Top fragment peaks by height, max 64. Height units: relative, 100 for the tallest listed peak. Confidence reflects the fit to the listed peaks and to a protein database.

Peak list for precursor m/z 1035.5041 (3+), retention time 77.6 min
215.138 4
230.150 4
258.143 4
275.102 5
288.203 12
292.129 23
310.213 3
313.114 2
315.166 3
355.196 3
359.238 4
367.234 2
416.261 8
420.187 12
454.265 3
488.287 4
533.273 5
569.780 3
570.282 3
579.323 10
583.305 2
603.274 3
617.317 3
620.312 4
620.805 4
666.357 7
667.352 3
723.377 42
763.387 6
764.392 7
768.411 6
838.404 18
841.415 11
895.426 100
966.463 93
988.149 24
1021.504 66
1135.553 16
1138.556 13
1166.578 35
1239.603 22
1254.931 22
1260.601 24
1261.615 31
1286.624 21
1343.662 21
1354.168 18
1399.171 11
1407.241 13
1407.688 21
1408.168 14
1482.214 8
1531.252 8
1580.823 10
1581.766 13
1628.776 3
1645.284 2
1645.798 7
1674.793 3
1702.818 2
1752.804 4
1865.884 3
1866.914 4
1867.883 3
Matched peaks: 275.10 (b2-NH3), 288.20 (y2), 292.13 (b2), 359.24 (y3), 420.19 (b3), 488.29 (y4), 533.27 (b4), 569.78 (y9++), 570.28 (y9++ 13C), 617.32 (y5), 620.31 (y10++), 764.39 (y6), 895.43 (y7), 1138.56 (y9), 1239.60 (y10), 1286.62 (y22++), 1752.80 (b15), 1865.88 (b16)
Candidate: YQQLFEDIRGQSDTAITKDMFEEALR (highly likely, 90%)
Mods: none; Molecular formula: C135H210N36O46S; Calculated mass: 3103.4921 Da; Intensity explained: 28%; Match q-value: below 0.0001; Species: Mus musculus; Precursor neutral mass: 3103.490 Da

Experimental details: Sample source (organism): Mus musculus. The sample: material: nuclear extract; extract: GFP-trap immunoprecipitate. Peptides were generated by digestion with trypsin. Spectra were acquired by HCD fragmentation; the instrument was Q Exactive HF-X.